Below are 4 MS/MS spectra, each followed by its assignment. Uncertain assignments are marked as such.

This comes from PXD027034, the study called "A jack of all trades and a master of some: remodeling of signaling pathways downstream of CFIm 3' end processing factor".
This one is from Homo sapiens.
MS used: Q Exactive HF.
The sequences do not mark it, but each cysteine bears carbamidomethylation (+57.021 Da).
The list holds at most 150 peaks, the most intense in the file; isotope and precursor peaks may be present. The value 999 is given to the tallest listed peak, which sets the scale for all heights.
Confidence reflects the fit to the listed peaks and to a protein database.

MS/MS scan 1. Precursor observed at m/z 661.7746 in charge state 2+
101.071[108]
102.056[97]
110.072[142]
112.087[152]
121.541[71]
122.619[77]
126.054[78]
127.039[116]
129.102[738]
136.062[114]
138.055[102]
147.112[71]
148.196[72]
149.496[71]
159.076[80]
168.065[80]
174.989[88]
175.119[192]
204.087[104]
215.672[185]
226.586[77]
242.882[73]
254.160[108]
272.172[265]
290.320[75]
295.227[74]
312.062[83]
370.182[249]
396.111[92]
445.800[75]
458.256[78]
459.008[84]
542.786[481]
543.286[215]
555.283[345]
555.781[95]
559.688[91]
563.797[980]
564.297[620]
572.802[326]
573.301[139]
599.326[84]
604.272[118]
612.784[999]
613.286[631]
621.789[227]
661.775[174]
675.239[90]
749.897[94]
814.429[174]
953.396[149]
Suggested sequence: unidentified

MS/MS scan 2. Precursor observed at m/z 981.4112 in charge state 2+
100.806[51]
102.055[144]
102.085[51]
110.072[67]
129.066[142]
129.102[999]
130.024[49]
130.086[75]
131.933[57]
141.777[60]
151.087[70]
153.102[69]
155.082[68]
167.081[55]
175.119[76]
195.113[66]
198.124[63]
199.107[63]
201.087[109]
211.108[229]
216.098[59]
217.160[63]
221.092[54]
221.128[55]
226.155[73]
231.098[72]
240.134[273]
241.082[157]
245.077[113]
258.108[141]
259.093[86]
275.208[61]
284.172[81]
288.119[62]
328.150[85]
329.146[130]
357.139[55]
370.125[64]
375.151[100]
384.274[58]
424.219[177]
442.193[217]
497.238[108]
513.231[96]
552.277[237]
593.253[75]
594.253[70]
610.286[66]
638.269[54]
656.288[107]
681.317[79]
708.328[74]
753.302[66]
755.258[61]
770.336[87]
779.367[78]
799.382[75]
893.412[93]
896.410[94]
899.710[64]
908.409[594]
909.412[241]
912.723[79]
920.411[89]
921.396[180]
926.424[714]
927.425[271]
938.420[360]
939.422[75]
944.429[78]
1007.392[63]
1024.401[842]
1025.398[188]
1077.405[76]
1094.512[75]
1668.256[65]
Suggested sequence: unassigned

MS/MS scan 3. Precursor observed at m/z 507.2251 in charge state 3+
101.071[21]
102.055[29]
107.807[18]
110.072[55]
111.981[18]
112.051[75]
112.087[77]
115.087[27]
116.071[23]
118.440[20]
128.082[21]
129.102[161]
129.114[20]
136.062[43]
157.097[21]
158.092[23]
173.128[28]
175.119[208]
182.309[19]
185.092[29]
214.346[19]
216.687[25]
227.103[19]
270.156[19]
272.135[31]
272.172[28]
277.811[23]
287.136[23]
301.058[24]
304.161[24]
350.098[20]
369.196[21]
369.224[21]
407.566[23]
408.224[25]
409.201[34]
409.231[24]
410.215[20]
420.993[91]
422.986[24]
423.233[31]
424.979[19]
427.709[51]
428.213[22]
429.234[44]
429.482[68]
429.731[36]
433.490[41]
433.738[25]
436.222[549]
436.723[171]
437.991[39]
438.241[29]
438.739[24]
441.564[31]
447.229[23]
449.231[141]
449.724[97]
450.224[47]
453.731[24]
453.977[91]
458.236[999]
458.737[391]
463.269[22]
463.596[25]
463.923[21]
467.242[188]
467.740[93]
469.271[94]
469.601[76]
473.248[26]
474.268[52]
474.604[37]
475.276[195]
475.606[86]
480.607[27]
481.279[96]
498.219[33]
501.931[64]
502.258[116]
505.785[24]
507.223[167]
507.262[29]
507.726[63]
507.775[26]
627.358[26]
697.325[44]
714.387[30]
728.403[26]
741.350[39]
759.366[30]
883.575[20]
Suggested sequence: not identified

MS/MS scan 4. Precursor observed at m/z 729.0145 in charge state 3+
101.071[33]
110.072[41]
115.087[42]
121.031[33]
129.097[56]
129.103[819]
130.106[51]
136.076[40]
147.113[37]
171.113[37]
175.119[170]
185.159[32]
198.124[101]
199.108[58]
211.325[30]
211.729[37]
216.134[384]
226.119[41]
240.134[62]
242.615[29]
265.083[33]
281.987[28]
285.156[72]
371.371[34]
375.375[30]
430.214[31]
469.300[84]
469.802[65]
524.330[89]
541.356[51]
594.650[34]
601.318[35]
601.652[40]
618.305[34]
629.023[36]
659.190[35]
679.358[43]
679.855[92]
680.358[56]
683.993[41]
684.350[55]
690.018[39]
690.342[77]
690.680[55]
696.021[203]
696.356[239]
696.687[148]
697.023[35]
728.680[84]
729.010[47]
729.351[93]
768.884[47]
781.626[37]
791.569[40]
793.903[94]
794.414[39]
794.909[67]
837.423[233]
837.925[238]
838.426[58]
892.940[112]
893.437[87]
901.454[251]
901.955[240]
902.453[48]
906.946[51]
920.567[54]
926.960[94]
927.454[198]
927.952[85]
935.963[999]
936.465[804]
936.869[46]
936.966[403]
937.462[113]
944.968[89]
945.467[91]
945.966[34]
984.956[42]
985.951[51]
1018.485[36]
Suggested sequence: no peptide assigned